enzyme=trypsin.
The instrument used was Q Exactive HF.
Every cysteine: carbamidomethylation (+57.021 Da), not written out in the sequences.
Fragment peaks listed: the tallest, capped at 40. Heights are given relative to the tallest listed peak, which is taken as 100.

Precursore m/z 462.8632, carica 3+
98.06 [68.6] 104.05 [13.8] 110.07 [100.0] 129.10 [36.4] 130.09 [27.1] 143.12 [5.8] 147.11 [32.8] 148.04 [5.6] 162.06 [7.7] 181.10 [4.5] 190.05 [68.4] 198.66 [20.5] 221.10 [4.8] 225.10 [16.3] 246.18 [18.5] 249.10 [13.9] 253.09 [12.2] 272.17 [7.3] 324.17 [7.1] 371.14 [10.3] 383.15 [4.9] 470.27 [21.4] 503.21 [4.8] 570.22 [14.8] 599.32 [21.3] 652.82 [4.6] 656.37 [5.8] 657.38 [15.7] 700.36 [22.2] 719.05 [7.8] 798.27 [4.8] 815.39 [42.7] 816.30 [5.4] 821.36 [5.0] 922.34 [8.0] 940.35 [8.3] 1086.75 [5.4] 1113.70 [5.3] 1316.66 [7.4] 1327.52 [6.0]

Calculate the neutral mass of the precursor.
1385.568 Da, obtained as 3 × (m/z − 1.00728).

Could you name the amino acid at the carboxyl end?
It is lysine (K).

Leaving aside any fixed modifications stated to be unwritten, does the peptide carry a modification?
Yes. Present: acetylation on the N-terminus and oxidation on M1.

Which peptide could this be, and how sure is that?
1. (ac)-M(ox)MNHDTESHVK	strong, 90%
2. (ac)-MM(ox)NHDTESHVK	very weak, 5%
The doubt is over which residue is modified.

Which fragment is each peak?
{"104.05": "imm. M", "110.07": "imm. H", "129.10": "y1-H2O", "130.09": "y1-NH3", "147.11": "y1", "162.06": "a1", "190.05": "b1", "225.10": "internal SH", "246.18": "y2", "253.09": "internal HD", "324.17": "internal SHV", "371.14": "b3-CH4SO", "383.15": "internal MNH", "470.27": "y4", "599.32": "y5", "700.36": "y6", "815.39": "y7", "940.35": "b8-CH4SO"}

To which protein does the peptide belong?
Paramyosin (P06198), residues 1 to 11 (shared; other genes: 1).

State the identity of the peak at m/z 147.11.
The peak at m/z 147.11 is y1: the last residue (K), charge 1+.

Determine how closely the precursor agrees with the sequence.
Theoretical m/z = 462.8641, thus error = -1.9 ppm.